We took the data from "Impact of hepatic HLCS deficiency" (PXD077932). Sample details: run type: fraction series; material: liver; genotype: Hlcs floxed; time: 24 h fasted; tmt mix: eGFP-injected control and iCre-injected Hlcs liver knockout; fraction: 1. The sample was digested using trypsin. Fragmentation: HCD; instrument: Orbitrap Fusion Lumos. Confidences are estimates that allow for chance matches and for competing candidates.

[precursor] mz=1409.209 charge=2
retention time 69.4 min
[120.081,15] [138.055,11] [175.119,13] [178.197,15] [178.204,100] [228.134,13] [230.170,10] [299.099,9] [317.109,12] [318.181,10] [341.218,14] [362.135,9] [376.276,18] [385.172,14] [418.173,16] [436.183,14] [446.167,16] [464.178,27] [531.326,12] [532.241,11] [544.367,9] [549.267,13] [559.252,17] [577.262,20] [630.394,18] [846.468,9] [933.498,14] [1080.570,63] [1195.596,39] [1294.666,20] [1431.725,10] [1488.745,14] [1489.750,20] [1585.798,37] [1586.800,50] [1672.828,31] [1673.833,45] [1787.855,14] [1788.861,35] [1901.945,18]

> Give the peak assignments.
- y1, 175.119
- y5, 531.326
- y6, 630.394
- y8, 846.468
- y9, 933.498
- y10, 1080.570
- y11, 1195.596
- y12, 1294.666
- y13, 1431.725
- y14, 1488.745
- y15, 1585.798
- y16, 1672.828
- y17, 1787.855
- b4, 317.109
- b5, 464.178
- b6, 577.262
- b4-18, 299.099
- b5-18, 446.167
- b6-18, 559.252
- a5, 436.183
- a6, 549.267
- IN internal, 228.134
- GFL internal, 318.181
- LIN internal, 341.218
- imm F, 120.081
- y14 13C, 1489.750
- y15 13C, 1586.800
- y16 13C, 1673.833

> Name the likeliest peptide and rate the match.
DGSGFLINLIDSPGHVDFSSEVTAALR, probability 0.99